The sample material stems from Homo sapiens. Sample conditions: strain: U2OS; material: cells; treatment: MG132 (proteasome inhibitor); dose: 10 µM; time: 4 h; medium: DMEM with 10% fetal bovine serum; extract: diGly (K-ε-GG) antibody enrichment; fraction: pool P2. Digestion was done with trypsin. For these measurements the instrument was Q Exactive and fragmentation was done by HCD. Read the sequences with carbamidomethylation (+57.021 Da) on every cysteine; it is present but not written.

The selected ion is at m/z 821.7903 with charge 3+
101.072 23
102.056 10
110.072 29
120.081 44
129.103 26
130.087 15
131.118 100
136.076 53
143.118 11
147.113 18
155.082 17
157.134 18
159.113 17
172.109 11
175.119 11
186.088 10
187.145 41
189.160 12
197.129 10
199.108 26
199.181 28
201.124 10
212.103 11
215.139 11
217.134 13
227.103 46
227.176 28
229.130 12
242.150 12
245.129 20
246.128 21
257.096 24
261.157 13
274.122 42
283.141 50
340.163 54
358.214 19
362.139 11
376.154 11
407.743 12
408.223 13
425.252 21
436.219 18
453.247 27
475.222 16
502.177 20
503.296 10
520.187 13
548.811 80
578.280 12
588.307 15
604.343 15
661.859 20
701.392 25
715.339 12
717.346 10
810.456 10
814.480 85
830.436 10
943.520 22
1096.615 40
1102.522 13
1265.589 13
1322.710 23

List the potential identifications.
{"ILIM(+15.99)DVIEVVPEPGQPLTK(+114.04)NK": 0.98}

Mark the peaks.
- y1, 147.113
- y2, 261.157
- y3, 503.296
- y4, 604.343
- y6++, 407.743
- y9, 1096.615
- y9++, 548.811
- y11, 1322.710
- y11++, 661.859
- b2, 227.176
- b6, 701.392
- b7, 814.480
- b8, 943.520
- y1-H2O, 129.103
- y1-NH3, 130.087
- a2, 199.181
- int PGQ, 283.141
- int M(+15.99)DV, 362.139
- int IM(+15.99)D, 376.154
- int IM(+15.99)DV, 475.222
- immonium Q, 101.072
- immonium E, 102.056

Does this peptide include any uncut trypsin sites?
None present.

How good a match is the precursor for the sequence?
Calculation gives m/z 821.7891, hence an error of +1.5 ppm.